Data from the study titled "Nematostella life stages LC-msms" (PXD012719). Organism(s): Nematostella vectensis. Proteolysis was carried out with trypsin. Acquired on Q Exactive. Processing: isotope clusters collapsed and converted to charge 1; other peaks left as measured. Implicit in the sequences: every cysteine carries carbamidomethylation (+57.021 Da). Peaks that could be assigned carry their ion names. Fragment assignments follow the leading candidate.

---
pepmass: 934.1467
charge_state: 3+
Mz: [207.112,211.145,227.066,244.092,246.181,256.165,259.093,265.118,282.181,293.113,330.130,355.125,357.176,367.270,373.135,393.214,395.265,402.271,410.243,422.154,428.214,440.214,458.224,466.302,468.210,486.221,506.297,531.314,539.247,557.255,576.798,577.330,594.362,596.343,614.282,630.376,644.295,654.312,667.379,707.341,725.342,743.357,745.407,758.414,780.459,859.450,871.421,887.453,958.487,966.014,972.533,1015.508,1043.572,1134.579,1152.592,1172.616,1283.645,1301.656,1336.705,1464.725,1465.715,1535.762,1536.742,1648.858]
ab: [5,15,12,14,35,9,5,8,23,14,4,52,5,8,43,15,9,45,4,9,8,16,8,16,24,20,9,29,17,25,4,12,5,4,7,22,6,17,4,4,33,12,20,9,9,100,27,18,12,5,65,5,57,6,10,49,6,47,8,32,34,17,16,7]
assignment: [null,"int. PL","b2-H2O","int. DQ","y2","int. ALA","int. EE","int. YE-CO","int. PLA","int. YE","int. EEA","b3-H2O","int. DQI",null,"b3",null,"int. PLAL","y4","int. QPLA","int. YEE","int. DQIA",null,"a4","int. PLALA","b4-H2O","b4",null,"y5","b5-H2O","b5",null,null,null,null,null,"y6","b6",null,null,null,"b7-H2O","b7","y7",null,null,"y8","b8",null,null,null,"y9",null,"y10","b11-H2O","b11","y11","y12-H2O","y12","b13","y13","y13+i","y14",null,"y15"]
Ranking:
* EDQIASVQPLALAYEEALNDVEGVVK (0.99)
Error: +0.2 ppm | Share of listed intensity explained: 84% | Source protein: Uncharacterized protein (NEMVEDRAFT_v1g221287, A7T2A4) | Protein positions: 179-204 | Taxon: Nematostella vectensis | Neutral mass: 2799.418 Da | Order taken from the database: E1-Q3, P9-A11, G23-V24, V25-K26